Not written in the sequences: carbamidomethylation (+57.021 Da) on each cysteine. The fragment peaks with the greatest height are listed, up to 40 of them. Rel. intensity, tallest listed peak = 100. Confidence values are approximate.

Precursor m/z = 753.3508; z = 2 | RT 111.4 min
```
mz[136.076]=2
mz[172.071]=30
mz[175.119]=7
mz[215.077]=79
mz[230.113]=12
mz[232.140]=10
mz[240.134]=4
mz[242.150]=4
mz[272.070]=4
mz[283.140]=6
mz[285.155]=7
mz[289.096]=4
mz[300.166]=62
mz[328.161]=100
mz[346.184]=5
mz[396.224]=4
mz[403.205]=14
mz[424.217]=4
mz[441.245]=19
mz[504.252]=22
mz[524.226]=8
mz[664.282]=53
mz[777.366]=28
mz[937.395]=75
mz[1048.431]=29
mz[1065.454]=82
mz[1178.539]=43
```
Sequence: [+43.0058]-GNLLQCICTGNGR
Match probability: 85%
Alternatives: none of these (confidence 15%)
PTMs: carbamylation on the N-terminus
Calculated mass: 1504.6875 Da
Share of listed intensity explained: 95%
Backbone bonds with an ion: 11 of 12
Protein: Fibronectin (FN1, P02751)
Location: 253-265
Protein's organism: Homo sapiens
Neutral mass: 1504.687 Da
Peak assignments:
172.07,GN internal
175.12,y1+
215.08,b2+
232.14,y2+
242.15,LQ internal
289.10,QC internal
300.17,a3+
328.16,b3+
346.18,y3+
403.21,y4+
424.22,b4-NH3+
441.25,b4+
504.25,y5+
524.23,y9-H2O++
664.28,y6+
777.37,y7+
937.40,y8+
1048.43,y9-NH3+
1065.45,y9+
1178.54,y10+

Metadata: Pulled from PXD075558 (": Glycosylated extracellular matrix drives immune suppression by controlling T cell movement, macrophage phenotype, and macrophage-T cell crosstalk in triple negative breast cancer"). The sample derives from Homo sapiens. ECM-focused proteomics of decellularized human triple-negative breast cancer tissue, including matched adjacent tissue. Digested with trypsin. MS instrument: Q Exactive.